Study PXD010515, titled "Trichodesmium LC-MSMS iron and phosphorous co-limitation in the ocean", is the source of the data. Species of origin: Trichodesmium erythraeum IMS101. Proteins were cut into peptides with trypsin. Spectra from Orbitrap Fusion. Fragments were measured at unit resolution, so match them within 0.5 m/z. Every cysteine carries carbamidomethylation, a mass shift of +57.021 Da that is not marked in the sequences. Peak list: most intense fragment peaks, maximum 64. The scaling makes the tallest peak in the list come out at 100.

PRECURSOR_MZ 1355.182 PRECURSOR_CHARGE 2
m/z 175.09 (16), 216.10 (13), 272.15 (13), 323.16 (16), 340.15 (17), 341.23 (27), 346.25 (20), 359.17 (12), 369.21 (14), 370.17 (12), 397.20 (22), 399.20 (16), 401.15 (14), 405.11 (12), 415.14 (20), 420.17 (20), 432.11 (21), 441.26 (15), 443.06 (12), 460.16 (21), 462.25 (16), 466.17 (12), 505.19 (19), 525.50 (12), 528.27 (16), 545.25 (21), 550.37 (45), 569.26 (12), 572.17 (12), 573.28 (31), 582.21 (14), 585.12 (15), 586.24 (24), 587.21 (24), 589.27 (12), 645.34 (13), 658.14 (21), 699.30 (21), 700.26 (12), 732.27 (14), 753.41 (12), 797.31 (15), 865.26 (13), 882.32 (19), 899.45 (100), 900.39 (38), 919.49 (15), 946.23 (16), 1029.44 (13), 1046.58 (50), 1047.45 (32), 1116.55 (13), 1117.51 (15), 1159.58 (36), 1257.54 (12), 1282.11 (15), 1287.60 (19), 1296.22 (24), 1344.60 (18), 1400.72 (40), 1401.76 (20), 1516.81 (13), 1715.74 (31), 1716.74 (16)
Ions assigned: y7 at 899.45; y8 at 1046.58; y11 at 1400.72; y7 iso1 at 900.39; y9 at 1159.58; y8 iso1 at 1047.45; y14 at 1715.74; b6-H2O at 586.24; b7-H2O at 699.30; y4 at 545.25; y11 iso1 at 1401.76; y10 at 1287.60; y7-NH3 at 882.32; y4-NH3 at 528.27; y14 iso1 at 1716.74; y1 at 175.09; a5 at 462.25; y3-H2O at 399.20; y8-NH3 at 1029.44
Candidate peptides: {"GSPFTNINYTVDLQIFPQEQLER": "90%"}
PTMs: none
Matched intensity: 42%
Observed mass: 2708.349 Da
Residues whose order the peaks leave open: G1-Y9, T10-D12, P17-E19, Q20-E22